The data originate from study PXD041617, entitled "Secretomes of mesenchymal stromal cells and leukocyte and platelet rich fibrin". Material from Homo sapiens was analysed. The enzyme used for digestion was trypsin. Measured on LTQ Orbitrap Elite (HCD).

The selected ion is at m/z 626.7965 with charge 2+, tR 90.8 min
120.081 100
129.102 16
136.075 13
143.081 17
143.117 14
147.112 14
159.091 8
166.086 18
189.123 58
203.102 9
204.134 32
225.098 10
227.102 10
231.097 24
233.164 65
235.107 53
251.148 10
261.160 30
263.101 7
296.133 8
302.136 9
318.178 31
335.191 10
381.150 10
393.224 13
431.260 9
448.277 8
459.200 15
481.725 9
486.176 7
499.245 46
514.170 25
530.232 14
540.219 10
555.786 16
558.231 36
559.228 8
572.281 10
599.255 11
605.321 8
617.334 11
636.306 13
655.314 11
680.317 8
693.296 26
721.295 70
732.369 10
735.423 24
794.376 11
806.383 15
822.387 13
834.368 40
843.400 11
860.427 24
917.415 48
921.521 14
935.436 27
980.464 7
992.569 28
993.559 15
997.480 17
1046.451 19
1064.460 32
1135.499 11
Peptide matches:
1. DFGTHYITEAV (prob. 99%)
Molecular formula: C57H81N13O19 | Calculated monoisotopic mass: 1251.5772 Da | Precursor mass error: +1.0 ppm | Backbone bonds with an ion: 7 of 10 | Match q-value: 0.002 | Source protein: Complement component C8 beta chain (C8B, P07358) | Position in protein: 339-349 | Order not fixed by the main ion series: D1-F2, G3-H5
Fragment annotation: immonium F = 120.081, immonium Y = 136.075, y2 = 189.123, a2 = 235.107, b2 = 263.101, internal GTH = 296.133, internal TEA = 302.136, internal GTHY = 459.200, a5 = 530.232, b5-18 = 540.219, b5 = 558.231, a6 = 693.296, b6 = 721.295, a7 = 806.383, b7 = 834.368, b8-18 = 917.415, b8 = 935.436, b9-18 = 1046.451, b9 = 1064.460, b10 = 1135.499